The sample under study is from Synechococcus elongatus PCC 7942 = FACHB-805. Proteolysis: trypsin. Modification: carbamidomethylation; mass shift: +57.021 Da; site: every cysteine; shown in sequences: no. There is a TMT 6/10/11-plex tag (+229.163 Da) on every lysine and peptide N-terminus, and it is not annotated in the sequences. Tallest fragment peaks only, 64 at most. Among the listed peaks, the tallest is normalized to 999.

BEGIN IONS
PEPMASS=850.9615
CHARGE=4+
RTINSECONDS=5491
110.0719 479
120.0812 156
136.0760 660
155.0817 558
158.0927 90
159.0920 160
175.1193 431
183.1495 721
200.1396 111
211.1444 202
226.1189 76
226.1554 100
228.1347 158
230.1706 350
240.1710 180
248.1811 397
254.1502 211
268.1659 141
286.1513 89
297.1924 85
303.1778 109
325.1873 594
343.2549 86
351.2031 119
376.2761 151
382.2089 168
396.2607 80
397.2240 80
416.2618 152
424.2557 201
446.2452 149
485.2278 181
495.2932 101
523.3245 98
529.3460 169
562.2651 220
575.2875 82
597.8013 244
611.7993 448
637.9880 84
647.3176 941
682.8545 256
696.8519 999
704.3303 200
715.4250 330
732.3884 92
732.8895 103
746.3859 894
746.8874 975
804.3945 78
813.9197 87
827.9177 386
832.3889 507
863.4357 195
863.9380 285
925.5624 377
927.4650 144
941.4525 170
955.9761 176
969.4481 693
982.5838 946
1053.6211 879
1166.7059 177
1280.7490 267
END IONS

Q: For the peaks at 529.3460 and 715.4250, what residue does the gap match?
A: The gap comes to 186.0790. The residue that fits is tryptophan (W), residue mass 186.0793.

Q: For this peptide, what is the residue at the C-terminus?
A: R (arginine).

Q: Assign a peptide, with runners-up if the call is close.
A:
1) TDEEQHPGVAVVYAQGPINLAGPIWLLQR	very strong, 99%

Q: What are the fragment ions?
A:
110.0719 imm. H
136.0760 imm. Y
155.0817 internal PG
158.0927 y1-NH3
159.0920 imm. W
175.1193 y1
183.1495 internal PI-CO
200.1396 internal IN-CO
211.1444 internal PI
226.1189 internal AGP
228.1347 internal IN
230.1706 cleaved tag
254.1502 internal PGV
268.1659 internal GPI
286.1513 y2-NH3
303.1778 y2
325.1873 internal PIN
382.2089 internal GPIN
397.2240 internal PIW
416.2618 y3
424.2557 internal PGVAV
446.2452 b2
485.2278 b6^2
523.3245 internal PGVAVV
529.3460 y4
562.2651 b8^2
575.2875 b3
611.7993 b9^2
647.3176 b10^2
696.8519 b11^2
704.3303 b4
715.4250 y5
746.3859 b12^2
746.8874 b12^2 13C
804.3945 a5
827.9177 b13^2
832.3889 b5
863.4357 b14^2
863.9380 b14^2 13C
925.5624 y7
927.4650 b15^2
941.4525 a6
955.9761 b16^2
969.4481 b6
982.5838 y8
1053.6211 y9
1166.7059 y10
1280.7490 y11

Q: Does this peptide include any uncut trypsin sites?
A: Zero.

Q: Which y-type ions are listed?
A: y1, y2, y3, y4, y5, y7, y8, y9, y10 and y11.

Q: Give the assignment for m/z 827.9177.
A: The peak at m/z 827.9177 belongs to b13^2, i.e. the first 13 residues (TDEEQHPGVAVVY), charge 2+.

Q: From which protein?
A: Sulfate adenylyltransferase (sat, Q31RJ2), residues 138 to 166.